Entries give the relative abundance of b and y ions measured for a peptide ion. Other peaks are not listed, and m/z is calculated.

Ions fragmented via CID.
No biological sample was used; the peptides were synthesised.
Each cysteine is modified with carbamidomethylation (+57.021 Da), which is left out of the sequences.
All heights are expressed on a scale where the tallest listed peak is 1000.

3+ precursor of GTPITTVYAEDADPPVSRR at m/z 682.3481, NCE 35
256.13 | 24 = b3
259.16 | 24 = y4++
307.69 | 19 = y5++
331.22 | 83 = y2
356.22 | 1000 = y6++
369.21 | 110 = b4
418.25 | 19 = y3
449.25 | 50 = y8++
470.26 | 97 = b5
517.32 | 48 = y4
571.28 | 86 = y10++
571.31 | 86 = b6
606.80 | 234 = y11++
614.37 | 93 = y5
670.38 | 580 = b7
688.33 | 92 = y12++
711.43 | 130 = y6
737.87 | 138 = y13++
788.39 | 394 = y14++
826.45 | 35 = y7
838.92 | 715 = y15++
895.46 | 327 = y16++
897.49 | 38 = y8
904.48 | 44 = b9
935.96 | 102 = b18++
994.51 | 4 = y18++
1012.52 | 16 = y9
1033.52 | 24 = b10
1141.56 | 18 = y10
1148.55 | 10 = b11
1334.61 | 39 = b13

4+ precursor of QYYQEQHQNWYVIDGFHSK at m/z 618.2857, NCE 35
186.11 | 5 = y3++
192.44 | 1 = y5+++
234.14 | 45 = y2
288.15 | 113 = y5++
292.13 | 115 = b2
301.50 | 7 = y8+++
345.66 | 94 = y6++
371.20 | 35 = y3
402.21 | 394 = y7++
417.88 | 13 = y10+++
451.74 | 172 = y8++
455.19 | 66 = b3
455.89 | 19 = y11+++
489.21 | 19 = b7++
498.58 | 12 = y12+++
518.27 | 124 = y4
533.27 | 171 = y9++
544.26 | 234 = y13+++
553.24 | 21 = b8++
575.29 | 413 = y5
583.25 | 48 = b4
586.95 | 324 = y14+++
610.26 | 1000 = b9++
626.31 | 42 = y10++
629.96 | 109 = y15+++
672.65 | 281 = y16+++
683.33 | 33 = y11++
690.32 | 842 = y6
703.30 | 114 = b10++
712.29 | 52 = b5
727.00 | 696 = y17+++
746.33 | 42 = b17+++
747.36 | 54 = y12++
775.34 | 35 = b18+++
784.83 | 226 = b11++
803.40 | 663 = y7
815.89 | 59 = y13++
834.37 | 173 = b12++
840.35 | 14 = b6
879.92 | 8 = y14++
890.91 | 14 = b13++
902.47 | 213 = y8
977.41 | 5 = b7
1008.47 | 2 = y16++
1065.54 | 25 = y9
1105.47 | 2 = b8
1568.66 | 1 = b11

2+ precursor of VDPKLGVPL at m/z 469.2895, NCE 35
132.10 | 1 = y1
215.10 | 200 = b2
229.15 | 255 = y2
277.17 | 1 = b5++
305.68 | 1 = b6++
312.16 | 3 = b3
313.72 | 1 = y6++
328.22 | 10 = y3
355.22 | 1 = b7++
362.24 | 1000 = y7++
385.24 | 2 = y4
403.74 | 46 = b8++
419.76 | 27 = y8++
440.25 | 3 = b4
498.33 | 6 = y5
553.33 | 7 = b5
610.36 | 13 = b6
626.42 | 8 = y6
709.42 | 290 = b7
723.48 | 561 = y7
806.48 | 3 = b8
838.50 | 12 = y8

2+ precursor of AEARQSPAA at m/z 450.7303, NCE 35
161.09 | 19 = y2
201.09 | 55 = b2
258.14 | 23 = y3
272.12 | 13 = b3
278.65 | 9 = b5++
315.17 | 67 = y6++
322.16 | 107 = b6++
345.18 | 6 = y4
350.69 | 33 = y7++
370.69 | 81 = b7++
406.21 | 1000 = b8++
415.21 | 731 = y8++
428.23 | 112 = b4
473.24 | 7 = y5
556.28 | 16 = b5
629.34 | 4 = y6
643.32 | 8 = b6
700.37 | 20 = y7
740.37 | 26 = b7
811.41 | 53 = b8
829.42 | 8 = y8

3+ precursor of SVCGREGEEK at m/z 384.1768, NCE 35
147.11 | 2 = y1
187.11 | 70 = b2
203.10 | 1 = y3++
231.61 | 1 = y4++
276.16 | 15 = y2
280.63 | 2 = b5++
296.13 | 1 = y5++
345.16 | 5 = b6++
347.14 | 13 = b3
374.19 | 10 = y6++
402.70 | 65 = y7++
404.16 | 3 = b4
438.19 | 14 = b8++
462.22 | 5 = y4
482.71 | 1000 = y8++
502.71 | 5 = b9++
532.25 | 17 = y9++
591.26 | 2 = y5
689.30 | 10 = b6
746.33 | 1 = b7
804.38 | 1 = y7